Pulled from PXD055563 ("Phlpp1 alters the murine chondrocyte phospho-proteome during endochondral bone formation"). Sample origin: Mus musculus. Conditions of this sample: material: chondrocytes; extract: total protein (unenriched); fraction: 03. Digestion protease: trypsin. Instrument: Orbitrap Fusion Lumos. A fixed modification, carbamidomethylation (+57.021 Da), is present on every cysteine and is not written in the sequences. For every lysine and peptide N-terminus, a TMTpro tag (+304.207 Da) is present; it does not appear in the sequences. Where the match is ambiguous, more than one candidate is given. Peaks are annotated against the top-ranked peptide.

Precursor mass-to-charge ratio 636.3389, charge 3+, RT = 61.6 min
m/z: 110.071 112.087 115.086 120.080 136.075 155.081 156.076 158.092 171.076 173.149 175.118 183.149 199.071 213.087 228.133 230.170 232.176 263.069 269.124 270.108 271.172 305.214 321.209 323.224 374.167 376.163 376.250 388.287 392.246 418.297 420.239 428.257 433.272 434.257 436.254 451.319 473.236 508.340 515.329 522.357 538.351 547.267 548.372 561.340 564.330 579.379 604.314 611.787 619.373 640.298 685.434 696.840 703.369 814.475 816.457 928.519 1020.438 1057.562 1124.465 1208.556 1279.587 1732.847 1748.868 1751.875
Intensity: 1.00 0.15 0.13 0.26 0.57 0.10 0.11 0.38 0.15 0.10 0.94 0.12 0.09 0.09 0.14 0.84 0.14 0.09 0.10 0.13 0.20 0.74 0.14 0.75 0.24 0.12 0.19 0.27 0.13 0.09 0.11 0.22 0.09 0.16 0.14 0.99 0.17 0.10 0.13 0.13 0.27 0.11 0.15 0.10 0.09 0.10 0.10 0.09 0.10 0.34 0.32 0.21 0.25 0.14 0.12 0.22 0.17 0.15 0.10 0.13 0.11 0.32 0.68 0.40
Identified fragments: 175.118 -> y1 +R | 515.329 -> y4 +VQL | 685.434 -> y6 +GI | 814.475 -> y7 +E | 928.519 -> y8 +N | 1057.562 -> y9 +E | 436.254 -> b1 +M | 547.267 -> b6²⁺ | 611.787 -> b7²⁺ +E | 1279.587 -> b8 +G | 640.298 -> b8²⁺ | 696.840 -> b9²⁺ +I | 158.092 -> y1-NH3 | 112.087 -> imm R-NH3 | 305.214 -> cleaved tag
Proposed peptide: MREEENEGIVQLR
Estimated confidence: 0.99
Modified residues: only the fixed ones
Monoisotopic mass: 1905.9903 Da
Precursor mass error: +2.4 ppm
From protein: Cullin-5 (Cul5, Q9D5V5)
Organism: Mus musculus
Neutral mass: 1905.995 Da